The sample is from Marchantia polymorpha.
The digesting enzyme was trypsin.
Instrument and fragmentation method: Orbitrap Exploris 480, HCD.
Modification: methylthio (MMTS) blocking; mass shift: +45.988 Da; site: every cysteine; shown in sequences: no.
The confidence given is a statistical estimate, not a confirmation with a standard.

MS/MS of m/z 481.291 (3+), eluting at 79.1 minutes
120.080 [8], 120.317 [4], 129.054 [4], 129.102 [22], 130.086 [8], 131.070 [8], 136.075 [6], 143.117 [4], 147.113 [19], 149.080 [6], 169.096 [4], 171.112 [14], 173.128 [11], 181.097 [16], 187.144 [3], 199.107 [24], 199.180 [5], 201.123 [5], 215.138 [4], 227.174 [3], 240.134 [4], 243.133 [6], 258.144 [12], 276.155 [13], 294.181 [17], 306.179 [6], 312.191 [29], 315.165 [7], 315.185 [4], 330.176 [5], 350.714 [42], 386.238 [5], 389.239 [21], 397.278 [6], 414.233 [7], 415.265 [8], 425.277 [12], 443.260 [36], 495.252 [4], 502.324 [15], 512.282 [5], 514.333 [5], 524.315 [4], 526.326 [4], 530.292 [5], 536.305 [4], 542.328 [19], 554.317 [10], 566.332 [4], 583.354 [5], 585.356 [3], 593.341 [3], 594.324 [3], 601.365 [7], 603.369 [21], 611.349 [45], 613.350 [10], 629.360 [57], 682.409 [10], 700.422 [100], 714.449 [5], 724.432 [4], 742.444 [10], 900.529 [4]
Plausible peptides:
#1 KGSGLVSIPTILEK: 0.99
Mods: none
Chemical formula: C65H116N16O20
Monoisotopic mass: 1440.8552 Da
Matched intensity: 86%
Bond coverage: 11 of 13
Protein's organism: Marchantia polymorpha
Precursor neutral mass: 1440.851 Da
Peaks accounted for: 129.10: y1-H2O; 130.09: y1-NH3; 143.12: GL-CO internal; 147.11: y1; 169.10: b2-NH3; 171.11: GL internal; 173.13: SI-CO internal; 181.10: PT-H2O internal; 187.14: TI-CO internal; 199.11: PT internal; 199.18: IL-CO internal; 201.12: SI internal; 215.14: TI internal; 227.17: IL internal; 243.13: LE internal; 258.14: y2-H2O; 276.16: y2; 294.18: IPT-H2O internal; 306.18: b7-H2O++; 312.19: IPT internal; 315.17: GSGL internal; 315.19: b7++; 330.18: b4; 350.71: y6++; 389.24: y3; 415.27: a5; 425.28: IPTI internal; 443.26: b5; 502.32: y4; 514.33: a6; 524.32: b6-H2O; 542.33: b6; 554.32: PTILE internal; 585.36: y11++; 601.37: a7; 603.37: y5; 611.35: b7-H2O; 629.36: b7; 682.41: y6-H2O; 700.42: y6; 714.45: a8; 724.43: b8-H2O; 742.44: b8; 900.53: y8